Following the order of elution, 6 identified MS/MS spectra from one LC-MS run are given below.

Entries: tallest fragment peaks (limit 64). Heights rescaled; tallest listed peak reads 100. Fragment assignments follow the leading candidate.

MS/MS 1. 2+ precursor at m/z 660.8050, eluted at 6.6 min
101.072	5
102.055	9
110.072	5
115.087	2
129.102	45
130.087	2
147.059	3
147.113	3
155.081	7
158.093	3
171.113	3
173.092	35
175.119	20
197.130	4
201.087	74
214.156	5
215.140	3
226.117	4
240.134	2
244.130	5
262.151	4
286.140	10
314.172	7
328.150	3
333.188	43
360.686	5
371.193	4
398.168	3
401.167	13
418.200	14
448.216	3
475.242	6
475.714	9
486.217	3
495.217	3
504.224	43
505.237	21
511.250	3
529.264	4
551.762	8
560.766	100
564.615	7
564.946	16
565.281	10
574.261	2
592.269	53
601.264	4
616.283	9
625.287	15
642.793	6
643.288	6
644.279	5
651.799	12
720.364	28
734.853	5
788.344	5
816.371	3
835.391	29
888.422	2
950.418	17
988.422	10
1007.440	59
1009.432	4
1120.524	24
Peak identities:
102.055,immonium E
158.093,y1-NH3
171.113,internal LG
173.092,a2
175.119,y1
201.087,b2
244.130,internal DK
262.151,y2
286.140,internal LGD
314.172,b3
333.188,y3
360.686,y7++
371.193,b4
401.167,internal LGDD
418.200,y8++
448.216,y4
475.714,y9++
486.217,b5
495.217,y10-H2O++
504.224,y10++
505.237,y5
551.762,y11-H2O++
560.766,y11++
574.261,y6-H2O
592.269,y6
616.283,y12-H2O++
625.287,y12++
651.799,parent-H2O++
720.364,y7
816.371,b8
835.391,y8
950.418,y9
988.422,b10
1007.440,y10
1120.524,y11
Peptide matches:
1) AELGDDKSGDASR (99%)

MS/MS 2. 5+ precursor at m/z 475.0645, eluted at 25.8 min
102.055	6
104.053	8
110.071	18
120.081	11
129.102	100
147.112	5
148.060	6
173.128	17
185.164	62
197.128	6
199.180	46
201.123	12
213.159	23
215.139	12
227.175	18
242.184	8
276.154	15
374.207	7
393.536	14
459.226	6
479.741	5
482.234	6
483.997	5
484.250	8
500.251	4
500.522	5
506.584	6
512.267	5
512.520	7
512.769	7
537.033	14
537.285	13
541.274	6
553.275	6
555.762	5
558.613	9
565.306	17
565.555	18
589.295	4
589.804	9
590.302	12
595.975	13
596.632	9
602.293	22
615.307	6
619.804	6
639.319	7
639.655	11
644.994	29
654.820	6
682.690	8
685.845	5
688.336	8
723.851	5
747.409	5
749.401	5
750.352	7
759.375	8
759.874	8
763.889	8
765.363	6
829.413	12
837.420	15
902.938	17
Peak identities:
102.055,immonium E
104.053,immonium M
110.071,immonium H
148.060,y1
199.180,a2
227.175,b2
276.154,y2
459.226,y11+++
482.234,y4-H2O
500.251,y4
506.584,y13+++
555.762,y9++
558.613,y15+++
602.293,y16+++
619.804,y10++
644.994,y17+++
682.690,y18+++
688.336,y11++
723.851,y12++
759.375,y13++
759.874,y13++ isotope
837.420,y15++
902.938,y16++
Peptide matches:
1) ILVIKMGVAAHKKSHEESHKE (99%)

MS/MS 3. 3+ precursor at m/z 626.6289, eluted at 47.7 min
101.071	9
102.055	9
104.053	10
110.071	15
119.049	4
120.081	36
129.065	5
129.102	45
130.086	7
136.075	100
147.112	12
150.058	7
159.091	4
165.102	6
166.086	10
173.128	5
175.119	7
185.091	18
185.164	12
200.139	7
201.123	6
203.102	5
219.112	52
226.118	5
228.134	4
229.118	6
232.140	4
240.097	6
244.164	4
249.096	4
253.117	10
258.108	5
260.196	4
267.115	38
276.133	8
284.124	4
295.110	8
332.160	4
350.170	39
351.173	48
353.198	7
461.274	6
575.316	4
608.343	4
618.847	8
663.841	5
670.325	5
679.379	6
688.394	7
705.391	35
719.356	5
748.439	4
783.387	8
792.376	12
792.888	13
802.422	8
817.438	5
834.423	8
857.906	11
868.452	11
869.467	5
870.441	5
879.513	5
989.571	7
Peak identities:
101.071,immonium Q
102.055,immonium E
104.053,immonium M
120.081,immonium F
129.102,y1-H2O
130.086,y1-NH3
136.075,immonium Y
147.112,y1
200.139,internal NL-CO
228.134,internal NL
240.097,internal EQ-H2O
258.108,internal EQ
260.196,y2
267.115,a2
295.110,b2
332.160,internal PFS
353.198,y6++
461.274,y4
608.343,y5
663.841,y11++
705.391,y6
719.356,y12-NH3++
783.387,y13-H2O++
857.906,y14++
868.452,y7
Peptide matches:
1) YMEQNTDKYPFSNLK (99%)

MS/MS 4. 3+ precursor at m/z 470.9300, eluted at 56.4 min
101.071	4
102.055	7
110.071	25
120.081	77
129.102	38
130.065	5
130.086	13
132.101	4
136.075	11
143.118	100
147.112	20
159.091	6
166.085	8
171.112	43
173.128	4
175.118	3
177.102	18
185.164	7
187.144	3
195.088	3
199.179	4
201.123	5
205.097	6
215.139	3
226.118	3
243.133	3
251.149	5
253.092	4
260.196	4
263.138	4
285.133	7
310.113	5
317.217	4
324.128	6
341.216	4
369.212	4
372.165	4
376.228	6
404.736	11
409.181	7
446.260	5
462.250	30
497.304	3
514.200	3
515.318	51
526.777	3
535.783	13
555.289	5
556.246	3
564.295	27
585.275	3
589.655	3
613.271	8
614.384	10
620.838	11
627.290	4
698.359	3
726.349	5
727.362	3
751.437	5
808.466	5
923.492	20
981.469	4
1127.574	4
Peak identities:
110.071,immonium H
120.081,immonium F
129.102,y1-H2O
130.086,y1-NH3
143.118,a2
147.112,y1
171.112,b2
177.102,internal GF-CO
195.088,internal GH
201.123,y4-NH3++
205.097,internal GF
260.196,y2
310.113,internal N[Deamidated]GH
317.217,y3
341.216,b4
369.212,internal PTGL
376.228,y7++
404.736,y8++
409.181,internal N[Deamidated]GHV
462.250,y9++
497.304,y5-H2O
515.318,y5
526.777,y10-H2O++
535.783,y10++
555.289,y11-H2O++
564.295,y11++
614.384,y6
620.838,y12++
751.437,y7
808.466,y8
923.492,y9
1127.574,y11
Peptide matches:
1) AVIGFN[Deamidated]GHVPTGLK (99%)

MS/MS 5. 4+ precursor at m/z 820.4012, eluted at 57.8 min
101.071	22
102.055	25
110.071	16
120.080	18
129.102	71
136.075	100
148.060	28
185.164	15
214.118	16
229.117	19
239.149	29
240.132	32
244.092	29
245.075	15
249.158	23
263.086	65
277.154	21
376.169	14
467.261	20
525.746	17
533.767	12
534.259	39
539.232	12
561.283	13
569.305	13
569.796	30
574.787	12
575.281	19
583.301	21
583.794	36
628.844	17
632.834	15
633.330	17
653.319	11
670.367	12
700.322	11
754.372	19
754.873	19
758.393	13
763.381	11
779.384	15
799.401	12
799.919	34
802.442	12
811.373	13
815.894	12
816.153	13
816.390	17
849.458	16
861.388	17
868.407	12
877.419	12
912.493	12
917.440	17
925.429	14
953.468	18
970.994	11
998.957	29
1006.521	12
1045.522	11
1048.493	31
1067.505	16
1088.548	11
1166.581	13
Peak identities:
101.071,a1
102.055,immonium E
110.071,immonium H
120.080,b2-H2O++
136.075,immonium Y
148.060,y1
214.118,internal NV
229.117,internal ID
239.149,b2-H2O
240.132,b2-NH3
244.092,internal NE
245.075,y2-H2O
249.158,internal LY-CO
263.086,y2
277.154,internal LY
376.169,y3
467.261,b4-NH3
533.767,b9-H2O++
534.259,b9-NH3++
539.232,y4
583.301,b10-H2O++
583.794,b10-NH3++
632.834,b11-H2O++
633.330,b11-NH3++
754.372,b13-H2O++
754.873,b13-NH3++
763.381,b13++
815.894,parent-H2O++++
868.407,y14-H2O++
877.419,y14++
917.440,y7
953.468,b8-NH3
998.957,y16++
1045.522,y8
1048.493,y17++
1067.505,b9-NH3
1166.581,b10-NH3
Peptide matches:
1) QKQVKDNENVVNEYSSELEKHQLYIDE (90%)

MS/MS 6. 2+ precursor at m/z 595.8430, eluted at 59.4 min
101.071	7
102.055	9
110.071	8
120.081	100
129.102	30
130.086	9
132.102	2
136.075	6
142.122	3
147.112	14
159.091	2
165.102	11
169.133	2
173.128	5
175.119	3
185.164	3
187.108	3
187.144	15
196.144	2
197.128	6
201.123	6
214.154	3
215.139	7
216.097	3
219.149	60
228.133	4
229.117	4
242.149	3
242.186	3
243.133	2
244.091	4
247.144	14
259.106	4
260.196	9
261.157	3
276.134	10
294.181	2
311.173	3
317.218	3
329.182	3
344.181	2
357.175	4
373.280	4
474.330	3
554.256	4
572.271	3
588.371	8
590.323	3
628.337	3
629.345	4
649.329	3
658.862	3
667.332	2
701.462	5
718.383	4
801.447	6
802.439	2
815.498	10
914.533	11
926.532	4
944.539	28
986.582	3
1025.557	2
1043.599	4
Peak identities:
102.055,immonium E
120.081,immonium F
129.102,y1-H2O
130.086,y1-NH3
147.112,y1
187.144,internal TI-CO
197.128,internal TI-H2O
201.123,internal VE-CO
215.139,internal TI
216.097,internal NT
219.149,a2
228.133,internal NI
229.117,internal VE
242.186,y2-H2O
244.091,internal EN
247.144,b2
260.196,y2
311.173,internal INT-H2O
329.182,internal INT
357.175,internal ENI
373.280,y3
474.330,y4
588.371,y5
701.462,y6
815.498,y7
926.532,y8-H2O
944.539,y8
1043.599,y9
Peptide matches:
1) FVENINTILK (99%)

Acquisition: The specimen is from Homo sapiens. Experimental condition: material: ejaculated spermatozoa. Precursors were fragmented using HCD.